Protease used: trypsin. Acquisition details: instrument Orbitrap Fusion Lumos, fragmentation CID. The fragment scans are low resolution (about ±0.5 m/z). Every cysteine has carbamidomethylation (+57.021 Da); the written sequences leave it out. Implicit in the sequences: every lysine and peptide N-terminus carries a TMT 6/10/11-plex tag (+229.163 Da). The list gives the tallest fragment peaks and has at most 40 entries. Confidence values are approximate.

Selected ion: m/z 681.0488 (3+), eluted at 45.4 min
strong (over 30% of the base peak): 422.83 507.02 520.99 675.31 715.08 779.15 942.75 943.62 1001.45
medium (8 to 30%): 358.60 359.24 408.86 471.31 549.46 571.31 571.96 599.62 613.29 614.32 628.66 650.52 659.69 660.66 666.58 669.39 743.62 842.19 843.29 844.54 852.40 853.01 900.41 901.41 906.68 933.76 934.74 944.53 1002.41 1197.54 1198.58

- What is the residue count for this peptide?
  14 residues in total.

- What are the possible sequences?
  {"EKQPVTGTEGAFYR": 0.99}

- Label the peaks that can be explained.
  613.29: y(5), 900.41: y(8), 1001.45: y(9), 1197.54: y(11), 842.19: y(13)^2+, 359.24: b(1), 844.54: b(3), 471.31: b(4)^2+, 520.99: b(5)^2+, 571.31: b(6)^2+, 650.52: b(8)^2+, 715.08: b(9)^2+, 743.62: b(10)^2+, 779.15: b(11)^2+, 852.40: b(12)^2+, 599.62: y(11)^2+ or b(7)^2+, 675.31: parent-H2O^3+, 901.41: y(8) isotope, 1002.41: y(9) isotope, 1198.58: y(11) isotope

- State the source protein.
  LIM and cysteine-rich domains protein 1 (LMCD1, Q9NZU5), residues 140 to 153.

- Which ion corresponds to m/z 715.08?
  The peak at m/z 715.08 comes from b(9)^2+, that is, the first 9 residues (EKQPVTGTE), charge 2+.

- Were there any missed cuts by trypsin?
  The chain stayed uncut after K2, which makes 1.

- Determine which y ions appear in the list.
  y5, y8, y9, y11 and y13.